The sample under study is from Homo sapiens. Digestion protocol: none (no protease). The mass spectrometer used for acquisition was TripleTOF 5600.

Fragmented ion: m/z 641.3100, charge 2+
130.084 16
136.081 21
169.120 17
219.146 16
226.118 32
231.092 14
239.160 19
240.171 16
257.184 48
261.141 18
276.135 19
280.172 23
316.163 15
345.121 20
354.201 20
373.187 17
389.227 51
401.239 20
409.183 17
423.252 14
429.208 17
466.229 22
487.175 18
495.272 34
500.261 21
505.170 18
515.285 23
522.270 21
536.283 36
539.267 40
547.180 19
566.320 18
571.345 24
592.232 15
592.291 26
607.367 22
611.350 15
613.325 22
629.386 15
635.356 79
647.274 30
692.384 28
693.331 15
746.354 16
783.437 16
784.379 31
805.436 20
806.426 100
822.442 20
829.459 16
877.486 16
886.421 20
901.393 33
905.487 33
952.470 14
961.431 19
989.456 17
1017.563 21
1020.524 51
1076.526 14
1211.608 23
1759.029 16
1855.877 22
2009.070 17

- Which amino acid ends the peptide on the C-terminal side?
  That is aspartate (D).

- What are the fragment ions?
  276.135: b2 | 389.227: b3 | 536.283: b4 | 539.267: b10(2+) | 607.367: a5 | 635.356: b5 | 647.274: y7 | 692.384: b6 | 806.426: b7 | 905.487: b8 | 989.456: y10-NH3 | 1020.524: b9

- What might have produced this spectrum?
  M[+15.9949]KIFVGNVDGAD (confidence 99%)